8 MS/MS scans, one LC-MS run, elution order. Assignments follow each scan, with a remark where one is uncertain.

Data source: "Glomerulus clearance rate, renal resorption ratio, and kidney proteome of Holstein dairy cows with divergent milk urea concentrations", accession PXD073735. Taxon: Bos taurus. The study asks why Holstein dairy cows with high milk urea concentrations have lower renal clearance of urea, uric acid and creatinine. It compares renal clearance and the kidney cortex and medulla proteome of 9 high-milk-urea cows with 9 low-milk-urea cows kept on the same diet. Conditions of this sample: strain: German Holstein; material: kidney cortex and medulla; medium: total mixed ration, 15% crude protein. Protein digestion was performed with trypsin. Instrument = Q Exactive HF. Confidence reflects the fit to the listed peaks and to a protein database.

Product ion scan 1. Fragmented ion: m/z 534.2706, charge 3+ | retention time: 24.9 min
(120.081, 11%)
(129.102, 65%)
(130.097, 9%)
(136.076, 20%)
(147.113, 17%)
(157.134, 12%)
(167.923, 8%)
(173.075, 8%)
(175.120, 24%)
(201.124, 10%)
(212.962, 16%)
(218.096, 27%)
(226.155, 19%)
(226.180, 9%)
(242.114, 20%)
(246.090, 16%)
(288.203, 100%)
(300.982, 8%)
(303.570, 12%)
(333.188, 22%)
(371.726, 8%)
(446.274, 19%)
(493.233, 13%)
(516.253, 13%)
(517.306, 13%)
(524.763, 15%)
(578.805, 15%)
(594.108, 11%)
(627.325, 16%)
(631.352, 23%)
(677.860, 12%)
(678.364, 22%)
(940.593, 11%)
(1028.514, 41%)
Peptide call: AC(+71.04)TPKPNGENAISAR isolated at M+1
Match probability: 99%
Assigned peaks:
  175.120 y1
  218.096 a2
  246.090 b2
  333.188 y3
  446.274 y4
  517.306 y5
  578.805 y11++
  627.325 y12++
  631.352 y6
  677.860 y13++
  678.364 y13++ M+1
  1028.514 y10

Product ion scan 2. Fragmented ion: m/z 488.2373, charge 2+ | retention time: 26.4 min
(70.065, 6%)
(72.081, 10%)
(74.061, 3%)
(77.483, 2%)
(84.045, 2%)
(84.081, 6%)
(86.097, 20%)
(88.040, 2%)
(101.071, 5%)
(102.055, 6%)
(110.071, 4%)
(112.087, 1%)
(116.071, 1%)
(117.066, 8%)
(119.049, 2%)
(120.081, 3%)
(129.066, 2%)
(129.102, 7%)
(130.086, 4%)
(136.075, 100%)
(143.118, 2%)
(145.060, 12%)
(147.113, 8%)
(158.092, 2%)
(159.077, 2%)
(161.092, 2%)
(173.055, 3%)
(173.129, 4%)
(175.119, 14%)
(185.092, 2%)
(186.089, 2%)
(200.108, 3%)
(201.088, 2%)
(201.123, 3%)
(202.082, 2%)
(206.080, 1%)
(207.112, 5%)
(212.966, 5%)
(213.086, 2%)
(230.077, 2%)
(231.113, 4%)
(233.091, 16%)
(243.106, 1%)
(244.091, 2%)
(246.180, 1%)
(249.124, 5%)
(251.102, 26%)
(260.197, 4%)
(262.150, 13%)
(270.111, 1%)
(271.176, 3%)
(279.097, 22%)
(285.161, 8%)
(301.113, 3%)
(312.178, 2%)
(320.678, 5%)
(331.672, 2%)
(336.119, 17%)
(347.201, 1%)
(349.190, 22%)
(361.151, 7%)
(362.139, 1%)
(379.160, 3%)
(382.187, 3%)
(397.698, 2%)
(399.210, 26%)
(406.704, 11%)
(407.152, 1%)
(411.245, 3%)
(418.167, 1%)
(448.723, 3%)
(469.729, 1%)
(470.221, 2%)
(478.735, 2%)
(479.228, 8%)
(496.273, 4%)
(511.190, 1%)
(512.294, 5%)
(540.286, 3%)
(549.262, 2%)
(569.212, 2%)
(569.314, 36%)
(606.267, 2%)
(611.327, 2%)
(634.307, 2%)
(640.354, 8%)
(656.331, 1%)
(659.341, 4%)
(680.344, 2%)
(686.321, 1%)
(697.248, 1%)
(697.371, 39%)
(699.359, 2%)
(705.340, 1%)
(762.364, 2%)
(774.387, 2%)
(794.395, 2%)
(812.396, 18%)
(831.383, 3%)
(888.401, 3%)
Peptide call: YDGAGIHSR
Match probability: 99%
Assigned peaks:
  86.097 imm. L/I
  88.040 imm. D
  101.071 internal GA-CO
  110.071 imm. H
  112.087 imm. R-NH3
  129.066 internal GA
  136.075 imm. Y
  145.060 internal DG-CO
  158.092 y1-NH3
  173.055 internal DG
  175.119 y1
  186.089 internal GAG
  244.091 internal DGA
  251.102 a2
  262.150 y2
  279.097 b2
  285.161 y5++
  301.113 internal DGAG
  320.678 y6++
  336.119 b3
  349.190 y7++
  379.160 a4
  382.187 y3-NH3
  397.698 y8-H2O++
  399.210 y3
  406.704 y8++
  407.152 b4
  479.228 parent-H2O++
  512.294 y4
  569.314 y5
  640.354 y6
  680.344 y7-NH3
  697.371 y7
  794.395 y8-H2O
  812.396 y8

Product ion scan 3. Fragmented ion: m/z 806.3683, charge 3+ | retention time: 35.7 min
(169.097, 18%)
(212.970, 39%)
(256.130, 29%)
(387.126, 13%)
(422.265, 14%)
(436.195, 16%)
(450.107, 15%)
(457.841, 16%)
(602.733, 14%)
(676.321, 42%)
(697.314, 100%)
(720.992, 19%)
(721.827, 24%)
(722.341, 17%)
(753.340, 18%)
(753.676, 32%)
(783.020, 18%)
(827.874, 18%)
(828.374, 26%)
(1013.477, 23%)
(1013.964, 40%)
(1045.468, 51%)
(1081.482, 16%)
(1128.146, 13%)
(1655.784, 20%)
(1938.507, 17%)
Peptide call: ASPAPGSGHPDGPGTHLEM(+15.99)NSLDR isolated at M+1
Match probability: 45%
Could also be: ASPAPGSGHPDGP(+15.99)GTHLEMNSLDR isolated at M+1 (prob. 10%); none of these (prob. 45%)
Assigned peaks (best match):
  256.130 b3
  720.992 y21+++
  721.827 y13++
  827.874 y15++
  828.374 y15++ M+1
  1013.477 y20-CH4SO++
  1045.468 y20++

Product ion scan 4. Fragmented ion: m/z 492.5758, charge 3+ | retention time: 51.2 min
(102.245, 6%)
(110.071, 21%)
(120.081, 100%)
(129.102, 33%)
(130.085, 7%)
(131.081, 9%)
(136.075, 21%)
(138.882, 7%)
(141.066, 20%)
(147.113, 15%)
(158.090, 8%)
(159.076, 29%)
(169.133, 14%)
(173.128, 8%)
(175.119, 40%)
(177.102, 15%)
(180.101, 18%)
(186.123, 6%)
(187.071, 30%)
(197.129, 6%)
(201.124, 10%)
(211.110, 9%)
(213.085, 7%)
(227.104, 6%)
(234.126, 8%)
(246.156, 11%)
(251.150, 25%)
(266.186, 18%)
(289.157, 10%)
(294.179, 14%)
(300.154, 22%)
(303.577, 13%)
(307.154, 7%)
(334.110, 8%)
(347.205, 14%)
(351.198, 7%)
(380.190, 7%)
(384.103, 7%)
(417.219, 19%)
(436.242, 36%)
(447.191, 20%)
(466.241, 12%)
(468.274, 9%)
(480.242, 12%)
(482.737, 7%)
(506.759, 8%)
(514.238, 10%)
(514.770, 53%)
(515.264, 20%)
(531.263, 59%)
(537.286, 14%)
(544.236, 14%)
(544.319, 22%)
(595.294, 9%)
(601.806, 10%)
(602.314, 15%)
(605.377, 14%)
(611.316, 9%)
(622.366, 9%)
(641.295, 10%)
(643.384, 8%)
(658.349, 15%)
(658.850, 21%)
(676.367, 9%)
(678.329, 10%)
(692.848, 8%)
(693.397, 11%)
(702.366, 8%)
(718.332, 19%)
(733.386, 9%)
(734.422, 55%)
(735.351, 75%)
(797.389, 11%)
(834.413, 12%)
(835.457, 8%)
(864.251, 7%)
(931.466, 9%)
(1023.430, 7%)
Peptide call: GEIM(+15.99)PPVGFNQNR isolated at M+1
Match probability: 99%
Assigned peaks:
  120.081 imm. F
  158.090 y1-NH3
  159.076 a2
  169.133 internal PV-CO
  175.119 y1
  187.071 b2
  197.129 internal PV
  289.157 y2
  294.179 internal PPV
  300.154 b3
  417.219 y3
  447.191 b4
  466.241 y8++
  480.242 b5-CH4SO
  514.238 y4-NH3
  514.770 y9++
  531.263 y4
  544.236 b5
  641.295 b6
  676.367 b7-CH4SO
  678.329 y5
  718.332 y6-NH3
  733.386 b8-CH4SO
  735.351 y6
  797.389 b8
  834.413 y7
  931.466 y8

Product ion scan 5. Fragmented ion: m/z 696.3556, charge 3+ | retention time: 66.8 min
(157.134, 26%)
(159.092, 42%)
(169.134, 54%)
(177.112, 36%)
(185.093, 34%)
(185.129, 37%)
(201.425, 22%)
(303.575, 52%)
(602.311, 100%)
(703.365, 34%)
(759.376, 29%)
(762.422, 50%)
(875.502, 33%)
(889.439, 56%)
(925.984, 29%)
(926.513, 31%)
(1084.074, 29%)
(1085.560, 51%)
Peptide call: TTVVNDNGLSPVWTPTQEK isolated at M+1
Match probability: 55%
Could also be: none of these (prob. 45%)
Assigned peaks:
  159.092 imm. W
  185.093 b2-H2O
  602.311 y5
  703.365 y6
  889.439 y7
  1085.560 y9

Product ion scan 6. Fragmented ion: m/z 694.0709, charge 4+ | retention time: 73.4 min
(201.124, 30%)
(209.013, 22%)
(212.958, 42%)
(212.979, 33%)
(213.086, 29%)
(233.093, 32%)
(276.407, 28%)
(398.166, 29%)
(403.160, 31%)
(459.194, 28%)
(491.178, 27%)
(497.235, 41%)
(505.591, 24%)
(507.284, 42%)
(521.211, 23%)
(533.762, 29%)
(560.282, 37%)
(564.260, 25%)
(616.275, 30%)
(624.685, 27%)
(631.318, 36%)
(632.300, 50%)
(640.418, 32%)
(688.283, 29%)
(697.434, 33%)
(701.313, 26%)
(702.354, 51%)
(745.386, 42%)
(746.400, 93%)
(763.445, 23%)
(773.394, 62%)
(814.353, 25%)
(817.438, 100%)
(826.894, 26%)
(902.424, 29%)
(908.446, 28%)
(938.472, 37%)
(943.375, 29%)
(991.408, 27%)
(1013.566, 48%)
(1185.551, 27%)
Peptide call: MTEEPLM(+15.99)C(+71.04)AYC(+71.04)VTEPVAGSDVAGIK isolated at M+1
Match probability: 90%
Assigned peaks:
  233.093 b2
  491.178 b4
  507.284 y11++
  701.313 b6
  746.400 y8
  817.438 y9
  1013.566 y11

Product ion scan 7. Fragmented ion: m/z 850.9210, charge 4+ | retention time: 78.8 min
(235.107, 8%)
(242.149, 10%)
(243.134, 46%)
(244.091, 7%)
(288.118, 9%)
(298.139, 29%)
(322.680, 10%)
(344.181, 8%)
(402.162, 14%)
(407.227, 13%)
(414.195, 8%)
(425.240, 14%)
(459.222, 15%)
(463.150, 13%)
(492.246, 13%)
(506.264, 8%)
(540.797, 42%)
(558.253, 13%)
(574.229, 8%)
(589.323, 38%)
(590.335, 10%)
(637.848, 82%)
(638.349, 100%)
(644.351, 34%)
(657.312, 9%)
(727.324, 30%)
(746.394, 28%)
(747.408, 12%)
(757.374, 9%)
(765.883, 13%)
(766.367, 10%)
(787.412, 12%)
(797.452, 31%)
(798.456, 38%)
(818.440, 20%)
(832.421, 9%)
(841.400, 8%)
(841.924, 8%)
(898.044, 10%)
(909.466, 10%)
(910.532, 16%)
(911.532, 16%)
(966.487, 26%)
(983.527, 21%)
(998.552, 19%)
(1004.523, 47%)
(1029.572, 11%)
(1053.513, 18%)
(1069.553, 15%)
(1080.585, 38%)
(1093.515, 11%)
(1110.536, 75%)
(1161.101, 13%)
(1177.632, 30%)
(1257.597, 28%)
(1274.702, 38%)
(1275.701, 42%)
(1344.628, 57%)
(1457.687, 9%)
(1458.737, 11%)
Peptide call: SAENPEVTAQQEVDTDLPEAPPPPLEPAVMAR isolated at M+2
Match probability: 85%
Could also be: none of these (prob. 15%)
Assigned peaks:
  288.118 b3
  298.139 internal PEA
  322.680 y6++
  402.162 b4
  492.246 internal PEAPP
  540.797 y10++
  589.323 y11++
  637.848 y12++
  638.349 y12++ M+1
  644.351 y6
  727.324 b7
  983.527 y9
  1080.585 y10
  1177.632 y11

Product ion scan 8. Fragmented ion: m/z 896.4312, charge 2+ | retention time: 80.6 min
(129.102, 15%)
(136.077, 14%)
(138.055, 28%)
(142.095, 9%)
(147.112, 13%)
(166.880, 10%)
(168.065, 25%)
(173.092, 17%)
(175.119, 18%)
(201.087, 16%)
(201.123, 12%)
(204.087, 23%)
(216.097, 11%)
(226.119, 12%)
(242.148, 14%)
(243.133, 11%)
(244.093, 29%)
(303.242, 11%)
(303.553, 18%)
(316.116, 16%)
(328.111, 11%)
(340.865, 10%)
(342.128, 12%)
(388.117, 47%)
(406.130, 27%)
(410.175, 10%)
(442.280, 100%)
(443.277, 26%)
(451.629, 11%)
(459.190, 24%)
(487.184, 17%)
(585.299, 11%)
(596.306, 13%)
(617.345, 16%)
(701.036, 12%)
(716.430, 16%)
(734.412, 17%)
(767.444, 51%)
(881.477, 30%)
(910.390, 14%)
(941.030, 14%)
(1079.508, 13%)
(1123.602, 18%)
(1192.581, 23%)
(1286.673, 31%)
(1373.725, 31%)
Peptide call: EEM(+15.99)VYELNPLDPLGR isolated at M+1
Match probability: 99%
Assigned peaks:
  136.077 imm. Y
  175.119 y1
  342.128 b3-CH4SO
  388.117 b3-H2O
  406.130 b3
  410.175 internal M(+15.99)VY
  442.280 y4
  487.184 b4-H2O
  767.444 y7
  881.477 y8
  910.390 b7
  1123.602 y10
  1286.673 y11